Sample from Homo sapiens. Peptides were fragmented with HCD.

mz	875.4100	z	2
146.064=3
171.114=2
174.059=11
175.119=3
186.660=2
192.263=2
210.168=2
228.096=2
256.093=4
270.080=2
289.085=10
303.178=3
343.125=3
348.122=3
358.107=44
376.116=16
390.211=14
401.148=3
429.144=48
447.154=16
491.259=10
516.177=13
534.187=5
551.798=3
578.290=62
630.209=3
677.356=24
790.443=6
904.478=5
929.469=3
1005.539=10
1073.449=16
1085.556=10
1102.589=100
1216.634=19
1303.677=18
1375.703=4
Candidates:
1. [+42.0106]-MDSASNPTNLVSTSQR [0.99]
Theoretical neutral mass: 1748.7999 Da; Cleavages seen: 15 of 15; Protein match: Polycomb protein SCMH1 (SCMH1, Q96GD3); Residues: 510-525; Taxon: Homo sapiens; Precursor neutral mass: 1748.805 Da
Identified fragments: {"175.119": "y1", "303.178": "y2", "390.211": "y3", "491.259": "y4", "578.290": "y5", "677.356": "y6", "790.443": "y7", "904.478": "y8", "1005.539": "y9", "1102.589": "y10", "551.798": "y10 2+", "1216.634": "y11", "1303.677": "y12", "174.059": "b1", "289.085": "b2", "376.116": "b3", "447.154": "b4", "534.187": "b5", "1073.449": "b10", "1085.556": "y10-NH3", "358.107": "b3-H2O", "429.144": "b4-H2O", "516.177": "b5-H2O", "146.064": "a1", "348.122": "a3"}